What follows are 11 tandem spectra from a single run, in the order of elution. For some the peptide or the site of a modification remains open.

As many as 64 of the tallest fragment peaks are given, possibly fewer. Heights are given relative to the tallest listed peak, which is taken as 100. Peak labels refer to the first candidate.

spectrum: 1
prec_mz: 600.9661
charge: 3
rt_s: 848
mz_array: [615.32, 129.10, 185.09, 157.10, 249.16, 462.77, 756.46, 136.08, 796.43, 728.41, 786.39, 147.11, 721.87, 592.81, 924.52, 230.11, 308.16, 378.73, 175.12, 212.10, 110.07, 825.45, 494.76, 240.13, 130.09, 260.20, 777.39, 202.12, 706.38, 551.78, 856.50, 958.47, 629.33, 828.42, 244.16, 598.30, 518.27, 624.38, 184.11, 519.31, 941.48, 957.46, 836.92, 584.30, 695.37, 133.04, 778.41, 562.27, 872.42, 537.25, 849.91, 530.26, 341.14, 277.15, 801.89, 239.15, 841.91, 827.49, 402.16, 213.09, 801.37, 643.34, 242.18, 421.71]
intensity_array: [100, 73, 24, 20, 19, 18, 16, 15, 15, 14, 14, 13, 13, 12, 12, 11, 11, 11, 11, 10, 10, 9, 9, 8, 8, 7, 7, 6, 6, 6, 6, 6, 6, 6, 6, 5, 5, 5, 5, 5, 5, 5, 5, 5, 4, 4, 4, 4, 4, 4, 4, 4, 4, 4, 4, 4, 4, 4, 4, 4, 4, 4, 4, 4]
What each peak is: y1 = 175.12 | a2 = 202.12 | b2-H2O = 212.10 | b2 = 230.11 | y6++ = 308.16 | b3-H2O = 341.14 | int. QGSE = 402.16 | y5 = 518.27 | y6-NH3 = 598.30 | y6 = 615.32 | y12++ = 629.33 | y14++ = 721.87 | y7 = 728.41 | y15-H2O++ = 777.39 | y15++ = 786.39 | y16++ = 836.92 | y8 = 856.50
Assignment: (+57.02)-ATEGQGSEQKIPGATNR (good)
Precursor mass error: +0.1 ppm

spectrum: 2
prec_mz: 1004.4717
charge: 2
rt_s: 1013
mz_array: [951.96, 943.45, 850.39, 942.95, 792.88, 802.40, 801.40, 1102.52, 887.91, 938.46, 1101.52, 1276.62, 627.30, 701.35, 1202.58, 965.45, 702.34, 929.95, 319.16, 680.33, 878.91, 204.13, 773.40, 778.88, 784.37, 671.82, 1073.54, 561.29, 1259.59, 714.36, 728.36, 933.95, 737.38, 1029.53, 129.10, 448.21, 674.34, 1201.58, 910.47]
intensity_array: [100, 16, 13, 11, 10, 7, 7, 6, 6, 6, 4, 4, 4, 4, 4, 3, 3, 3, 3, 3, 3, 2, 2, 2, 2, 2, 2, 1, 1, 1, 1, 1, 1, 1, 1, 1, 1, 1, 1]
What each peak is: no ion series assigned
Assignment: no confident match

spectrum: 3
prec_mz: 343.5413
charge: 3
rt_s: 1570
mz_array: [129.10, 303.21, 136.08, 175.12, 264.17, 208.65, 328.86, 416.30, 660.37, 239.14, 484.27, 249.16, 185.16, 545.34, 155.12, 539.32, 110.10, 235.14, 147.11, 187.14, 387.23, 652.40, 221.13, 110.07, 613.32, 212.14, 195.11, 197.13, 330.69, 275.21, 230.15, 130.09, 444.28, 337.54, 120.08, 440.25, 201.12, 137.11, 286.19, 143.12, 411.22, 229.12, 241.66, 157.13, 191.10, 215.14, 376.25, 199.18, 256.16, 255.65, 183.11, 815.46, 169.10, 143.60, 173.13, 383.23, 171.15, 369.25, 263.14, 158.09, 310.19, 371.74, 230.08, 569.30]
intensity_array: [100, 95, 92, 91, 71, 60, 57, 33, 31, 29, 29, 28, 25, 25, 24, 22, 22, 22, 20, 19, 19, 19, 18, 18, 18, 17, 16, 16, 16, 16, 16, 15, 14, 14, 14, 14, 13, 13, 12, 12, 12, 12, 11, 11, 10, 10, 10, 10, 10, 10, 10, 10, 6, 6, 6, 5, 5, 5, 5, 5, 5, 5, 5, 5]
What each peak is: y2-NH3++ = 143.60 | y1-NH3 = 158.09 | y1 = 175.12 | int. LD-CO = 201.12 | y3++ = 208.65 | int. LD = 229.12 | b2-NH3 = 239.14 | b2 = 256.16 | y4-H2O++ = 264.17 | y2-NH3 = 286.19 | y2 = 303.21 | y5++ = 330.69 | precursor-H2O+++ = 337.54 | b3 = 369.25 | y6++ = 387.23 | y3 = 416.30 | b4 = 484.27 | y4 = 545.34 | b5 = 613.32 | y5 = 660.37
Assignment: (+26.02)-TKLDELKR (good)
Precursor mass error: -0.5 ppm

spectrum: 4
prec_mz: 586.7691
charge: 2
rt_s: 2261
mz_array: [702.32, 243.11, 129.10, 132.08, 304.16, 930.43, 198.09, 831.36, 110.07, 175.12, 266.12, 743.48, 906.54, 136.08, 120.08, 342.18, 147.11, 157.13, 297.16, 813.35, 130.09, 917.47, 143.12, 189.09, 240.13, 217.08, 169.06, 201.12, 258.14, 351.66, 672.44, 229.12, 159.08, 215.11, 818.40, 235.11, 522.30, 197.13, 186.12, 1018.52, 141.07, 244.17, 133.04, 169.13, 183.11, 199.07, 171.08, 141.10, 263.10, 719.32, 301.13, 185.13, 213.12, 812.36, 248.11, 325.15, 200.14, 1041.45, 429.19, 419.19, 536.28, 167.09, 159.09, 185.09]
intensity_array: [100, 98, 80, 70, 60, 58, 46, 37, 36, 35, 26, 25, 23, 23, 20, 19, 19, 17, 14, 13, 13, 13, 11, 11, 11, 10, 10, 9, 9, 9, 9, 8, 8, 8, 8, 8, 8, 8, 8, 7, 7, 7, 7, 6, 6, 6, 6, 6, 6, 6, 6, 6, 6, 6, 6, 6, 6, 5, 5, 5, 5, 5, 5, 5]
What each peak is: Imm-W = 159.09 | y1 = 175.12 | int. VE-CO = 201.12 | a2 = 215.11 | int. VE = 229.12 | b2 = 243.11 | y2 = 304.16 | b3-NH3 = 325.15 | b3 = 342.18 | y5++ = 351.66 | y3 = 419.19 | y5 = 702.32 | y6-H2O = 813.35 | y6 = 831.36 | y7 = 930.43
Assignment: (+57.02)-GQVEPWDER (fair)

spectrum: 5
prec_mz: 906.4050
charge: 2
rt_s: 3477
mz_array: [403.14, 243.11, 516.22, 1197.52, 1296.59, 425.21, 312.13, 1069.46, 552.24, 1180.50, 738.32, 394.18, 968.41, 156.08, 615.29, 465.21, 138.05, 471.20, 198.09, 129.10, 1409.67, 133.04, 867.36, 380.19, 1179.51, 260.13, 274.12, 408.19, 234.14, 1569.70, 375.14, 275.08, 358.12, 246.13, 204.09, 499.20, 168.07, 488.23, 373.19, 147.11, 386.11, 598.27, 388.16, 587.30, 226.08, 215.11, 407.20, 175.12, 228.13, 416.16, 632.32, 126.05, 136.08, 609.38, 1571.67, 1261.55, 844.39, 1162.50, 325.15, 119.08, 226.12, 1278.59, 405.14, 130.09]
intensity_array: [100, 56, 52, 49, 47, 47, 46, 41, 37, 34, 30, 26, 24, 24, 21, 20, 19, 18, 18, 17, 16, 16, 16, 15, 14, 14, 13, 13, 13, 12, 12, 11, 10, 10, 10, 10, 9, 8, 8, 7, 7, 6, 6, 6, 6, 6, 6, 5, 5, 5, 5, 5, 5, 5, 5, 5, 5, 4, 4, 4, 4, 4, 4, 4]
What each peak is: y1-H2O = 129.10 | y1-NH3 = 130.09 | Imm-C(cam) = 133.04 | y1 = 147.11 | a2 = 215.11 | b2-NH3 = 226.08 | int. VQ = 228.13 | y2 = 234.14 | b2 = 243.11 | int. C(+57.02)L-CO = 246.13 | int. C(+57.02)L = 274.12 | int. NC(+57.02) = 275.08 | int. C(+57.02)LV = 373.19 | a3 = 375.14 | b3-NH3 = 386.11 | int. NC(+57.02)L = 388.16 | y3 = 394.18 | b3 = 403.14 | y4 = 465.21 | a4 = 488.23 | b4-NH3 = 499.20 | b4 = 516.22 | y5 = 552.24 | b5-NH3 = 598.27 | b5 = 615.29 | y6 = 738.32 | b7 = 844.39 | y7 = 867.36 | y8 = 968.41 | y9 = 1069.46 | y10-H2O = 1179.51 | y10-NH3 = 1180.50 | y10 = 1197.52 | y11-H2O = 1278.59 | y11 = 1296.59 | y12 = 1409.67 | y13 = 1569.70
Assignment: (+57.02)-ANC(+57.02)LVQTTEWSAC(+57.02)SK (tentative)

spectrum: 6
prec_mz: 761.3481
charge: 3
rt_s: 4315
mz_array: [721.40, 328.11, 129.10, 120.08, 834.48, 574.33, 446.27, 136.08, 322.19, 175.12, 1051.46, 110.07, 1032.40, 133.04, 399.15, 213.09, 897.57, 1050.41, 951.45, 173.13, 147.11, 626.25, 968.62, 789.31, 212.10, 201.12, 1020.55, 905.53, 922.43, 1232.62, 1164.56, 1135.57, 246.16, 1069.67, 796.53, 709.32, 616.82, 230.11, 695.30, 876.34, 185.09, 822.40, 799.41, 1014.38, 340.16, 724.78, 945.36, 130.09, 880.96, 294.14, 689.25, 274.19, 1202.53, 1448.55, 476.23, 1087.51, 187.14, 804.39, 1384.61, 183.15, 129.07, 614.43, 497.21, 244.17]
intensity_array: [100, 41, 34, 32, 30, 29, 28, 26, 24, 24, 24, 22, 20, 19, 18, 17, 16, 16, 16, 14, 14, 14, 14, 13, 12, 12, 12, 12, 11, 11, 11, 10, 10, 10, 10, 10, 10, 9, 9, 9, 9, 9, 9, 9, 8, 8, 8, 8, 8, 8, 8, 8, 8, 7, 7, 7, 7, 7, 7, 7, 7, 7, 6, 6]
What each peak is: Imm-H = 110.07 | Imm-F = 120.08 | Imm-Y = 136.08 | int. SL-CO = 173.13 | y1 = 175.12 | int. SP = 185.09 | int. SL = 201.12 | int. PD = 213.09 | y2 = 246.16 | int. PDD = 328.11 | int. PDDA = 399.15 | y4 = 446.27 | b5 = 497.21 | y5 = 574.33 | y11++ = 616.82 | b6 = 626.25 | b13++ = 689.25 | y6 = 721.40 | b14++ = 724.78 | b7 = 789.31 | y7 = 834.48 | b8 = 876.34 | b9-H2O = 945.36 | y9 = 1020.55 | b10-H2O = 1032.40 | b10 = 1050.41 | y10 = 1135.57 | y11 = 1232.62 | b14 = 1448.55
Assignment: SGSAH(+57.02)EYSSSPDDAIFQSLAR (tentative); else (+57.02)-SGSAHEYSSSPDDAIFQSLAR (speculative)

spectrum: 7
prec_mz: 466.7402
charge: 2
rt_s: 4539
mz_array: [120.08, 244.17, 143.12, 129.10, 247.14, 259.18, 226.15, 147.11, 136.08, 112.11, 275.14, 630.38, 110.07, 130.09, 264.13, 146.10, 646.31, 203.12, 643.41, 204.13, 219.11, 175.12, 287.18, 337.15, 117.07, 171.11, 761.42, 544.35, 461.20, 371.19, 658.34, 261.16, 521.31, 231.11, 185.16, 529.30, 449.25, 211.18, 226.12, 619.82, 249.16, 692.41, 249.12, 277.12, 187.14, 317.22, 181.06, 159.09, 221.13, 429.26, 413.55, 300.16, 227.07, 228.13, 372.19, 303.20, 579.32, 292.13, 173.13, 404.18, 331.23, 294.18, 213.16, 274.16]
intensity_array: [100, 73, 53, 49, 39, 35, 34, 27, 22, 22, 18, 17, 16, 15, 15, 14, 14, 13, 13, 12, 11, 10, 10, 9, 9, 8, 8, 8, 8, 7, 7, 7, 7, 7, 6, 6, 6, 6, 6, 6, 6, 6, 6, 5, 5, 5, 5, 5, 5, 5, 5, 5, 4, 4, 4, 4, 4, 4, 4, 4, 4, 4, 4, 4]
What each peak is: Imm-F = 120.08 | y1-H2O = 129.10 | y1-NH3 = 130.09 | y1 = 147.11 | y2-H2O = 226.15 | y2 = 244.17 | a2 = 247.14 | b2 = 275.14 | int. EGI = 300.16 | b3 = 404.18 | b4 = 461.20 | y5 = 529.30 | y6 = 658.34
Assignment: (+26.02)-TFEGIDPK (good)
Precursor mass error: +0.8 ppm

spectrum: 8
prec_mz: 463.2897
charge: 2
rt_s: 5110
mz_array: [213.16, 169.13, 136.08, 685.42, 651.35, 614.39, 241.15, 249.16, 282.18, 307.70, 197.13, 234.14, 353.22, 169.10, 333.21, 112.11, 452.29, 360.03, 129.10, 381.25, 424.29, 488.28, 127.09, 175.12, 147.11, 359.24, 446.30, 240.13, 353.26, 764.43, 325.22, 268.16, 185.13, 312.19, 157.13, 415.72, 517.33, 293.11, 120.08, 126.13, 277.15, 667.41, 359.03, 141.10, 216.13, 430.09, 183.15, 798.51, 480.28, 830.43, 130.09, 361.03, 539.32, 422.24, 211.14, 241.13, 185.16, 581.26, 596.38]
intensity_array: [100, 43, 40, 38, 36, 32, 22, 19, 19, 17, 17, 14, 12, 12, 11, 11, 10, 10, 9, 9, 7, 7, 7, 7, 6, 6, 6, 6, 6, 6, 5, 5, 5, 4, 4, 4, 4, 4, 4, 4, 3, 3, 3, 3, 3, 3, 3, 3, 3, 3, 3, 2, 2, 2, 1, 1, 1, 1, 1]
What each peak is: y1-H2O = 129.10 | y1-NH3 = 130.09 | int. AP-CO = 141.10 | y1 = 147.11 | int. IA-CO = 157.13 | int. AP = 169.10 | int. IA = 185.13 | a2 = 213.16 | y2-H2O = 216.13 | y2 = 234.14 | int. APA = 240.13 | b2 = 241.15 | int. IAP = 282.18 | y6++ = 307.70 | b3 = 312.19 | y3 = 333.21 | int. IAPA = 353.22 | int. PALV = 381.25 | y4 = 446.30 | a5 = 452.29 | b5 = 480.28 | y5 = 517.33 | y6-H2O = 596.38 | y6 = 614.39 | y7-H2O = 667.41 | y7 = 685.42 | y8 = 798.51
Assignment: (+26.02)-TIAPALVSK (fair)

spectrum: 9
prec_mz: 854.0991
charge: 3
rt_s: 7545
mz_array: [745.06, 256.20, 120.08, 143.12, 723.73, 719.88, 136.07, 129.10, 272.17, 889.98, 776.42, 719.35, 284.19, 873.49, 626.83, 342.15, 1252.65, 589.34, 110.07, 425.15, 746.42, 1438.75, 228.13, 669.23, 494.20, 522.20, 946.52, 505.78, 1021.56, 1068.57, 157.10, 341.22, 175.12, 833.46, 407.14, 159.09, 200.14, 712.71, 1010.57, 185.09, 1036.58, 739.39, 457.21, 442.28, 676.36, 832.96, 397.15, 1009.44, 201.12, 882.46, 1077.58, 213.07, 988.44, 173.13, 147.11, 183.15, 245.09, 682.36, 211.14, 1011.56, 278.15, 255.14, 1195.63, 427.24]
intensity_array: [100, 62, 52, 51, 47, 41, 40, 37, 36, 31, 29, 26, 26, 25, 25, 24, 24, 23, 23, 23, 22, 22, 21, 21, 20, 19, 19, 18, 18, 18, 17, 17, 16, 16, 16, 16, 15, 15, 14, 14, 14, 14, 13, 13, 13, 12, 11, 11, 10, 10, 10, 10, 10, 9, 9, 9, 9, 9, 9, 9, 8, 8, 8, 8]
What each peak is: Imm-H = 110.07 | Imm-F = 120.08 | int. VG-CO = 129.10 | int. VG = 157.10 | int. IS-CO = 173.13 | y1 = 175.12 | int. LP-CO = 183.15 | int. PS = 185.09 | int. IN-CO = 200.14 | int. IS = 201.12 | int. LP = 211.14 | a2 = 213.07 | int. IN = 228.13 | int. PM(+15.99) = 245.09 | y2-NH3 = 255.14 | y2 = 272.17 | int. INL = 341.22 | int. PPM(+15.99) = 342.15 | a4 = 397.15 | b4-H2O = 407.14 | b4 = 425.15 | y4 = 442.28 | a5 = 494.20 | y9++ = 505.78 | b5 = 522.20 | y5 = 589.34 | y12++ = 626.83 | b6 = 669.23 | y13++ = 676.36 | int. PPM(+15.99)INL = 682.36 | y14++ = 719.88 | y21+++ = 745.06 | y15++ = 776.42 | y16++ = 832.96 | y16++ M+1 = 833.46 | y8 = 873.49 | y17++ = 889.98 | y18++ = 946.52 | b9 = 1009.44 | y20++ = 1068.57 | y11 = 1195.63 | y12 = 1252.65 | y14 = 1438.75
Assignment: C(+39.99)PSPPM(+15.99)INLISVGGQHQGVFGLPR (tentative); else C(+39.99)PSPP(+15.99)MINLISVGGQHQGVFGLPR (speculative)

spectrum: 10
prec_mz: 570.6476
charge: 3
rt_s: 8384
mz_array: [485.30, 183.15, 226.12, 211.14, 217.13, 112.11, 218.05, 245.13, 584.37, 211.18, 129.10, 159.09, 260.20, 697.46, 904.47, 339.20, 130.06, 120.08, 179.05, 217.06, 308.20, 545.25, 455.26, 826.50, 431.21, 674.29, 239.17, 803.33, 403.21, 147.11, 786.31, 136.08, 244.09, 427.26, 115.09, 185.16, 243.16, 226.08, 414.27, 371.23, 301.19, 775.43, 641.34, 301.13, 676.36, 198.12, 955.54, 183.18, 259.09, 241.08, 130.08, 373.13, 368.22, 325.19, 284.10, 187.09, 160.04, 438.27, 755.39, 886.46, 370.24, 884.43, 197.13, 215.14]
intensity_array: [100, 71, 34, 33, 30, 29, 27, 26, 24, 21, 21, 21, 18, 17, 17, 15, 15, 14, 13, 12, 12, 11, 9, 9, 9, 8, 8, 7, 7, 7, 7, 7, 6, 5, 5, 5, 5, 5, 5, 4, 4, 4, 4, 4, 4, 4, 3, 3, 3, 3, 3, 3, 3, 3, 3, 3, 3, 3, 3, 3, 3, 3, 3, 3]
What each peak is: Imm-F = 120.08 | y1-H2O = 129.10 | y1-NH3 = 130.08 | y1 = 147.11 | Imm-W = 159.09 | a2 = 183.15 | int. VP = 197.13 | int. PQ-CO = 198.12 | b2 = 211.14 | int. PF-CO = 217.13 | int. PQ = 226.12 | int. EE-H2O = 241.08 | y4++ = 243.16 | int. NE = 244.09 | int. PF = 245.13 | int. EE = 259.09 | y2 = 260.20 | int. WN = 301.13 | b3 = 308.20 | int. VPQ = 325.19 | int. PQI = 339.20 | y3-H2O = 370.24 | y3-NH3 = 371.23 | int. NEE = 373.13 | a4 = 427.26 | int. PFW = 431.21 | int. IVPQ = 438.27 | b4 = 455.26 | y4 = 485.30 | int. PFWN = 545.25 | y5 = 584.37 | b5 = 641.34 | int. PFWNE = 674.29 | y6 = 697.46 | b6 = 755.39 | int. PFWNEE = 803.33 | y7 = 826.50 | b7 = 884.43 | y8 = 955.54
Assignment: (+26.02)-ALPFWNEEIVPQIK (good)
Precursor mass error: +1.2 ppm

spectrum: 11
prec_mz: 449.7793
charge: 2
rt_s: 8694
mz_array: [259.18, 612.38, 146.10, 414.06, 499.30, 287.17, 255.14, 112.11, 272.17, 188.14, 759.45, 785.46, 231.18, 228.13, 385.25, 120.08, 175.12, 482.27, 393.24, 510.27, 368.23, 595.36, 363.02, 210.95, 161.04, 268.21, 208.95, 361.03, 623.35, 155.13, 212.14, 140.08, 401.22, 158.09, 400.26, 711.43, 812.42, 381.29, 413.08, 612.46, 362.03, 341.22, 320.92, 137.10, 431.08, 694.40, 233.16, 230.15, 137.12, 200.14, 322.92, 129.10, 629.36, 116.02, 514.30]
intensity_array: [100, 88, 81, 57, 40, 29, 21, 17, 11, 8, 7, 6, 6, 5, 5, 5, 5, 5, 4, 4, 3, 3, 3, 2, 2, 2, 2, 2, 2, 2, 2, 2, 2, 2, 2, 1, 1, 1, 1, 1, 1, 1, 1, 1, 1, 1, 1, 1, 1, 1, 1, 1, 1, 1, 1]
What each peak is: a1 = 112.11 | Imm-F = 120.08 | y1-NH3 = 158.09 | y1 = 175.12 | int. IN-CO = 200.14 | int. IN = 228.13 | y2-NH3 = 255.14 | a2 = 259.18 | y2 = 272.17 | b2 = 287.17 | int. INL = 341.22 | y3-NH3 = 368.23 | y3 = 385.25 | b3 = 400.26 | y4-NH3 = 482.27 | y4 = 499.30 | b4 = 514.30 | y5-NH3 = 595.36 | y5 = 612.38 | y6 = 759.45
Assignment: (+26.02)-IFINLPR (fair)

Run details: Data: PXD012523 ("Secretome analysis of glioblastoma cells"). Taxonomy: Homo sapiens. The study asks which proteins glioblastoma cells secrete under hypoxia in a PERK-dependent way. Conditioned serum-free media from LN308 cells were collected after 72 h under hypoxia or normoxia, with or without the PERK inhibitor GSK2606414, and analysed by label-free shotgun proteomics. Conditions of this sample: strain: LN308 glioblastoma cell line; material: conditioned medium (secretome); medium: serum-free DMEM; extract: ethanol-precipitated proteins, tryptic digest. Proteins were subjected to digestion with trypsin. Fragmentation was carried out by HCD, with Q Exactive as the instrument.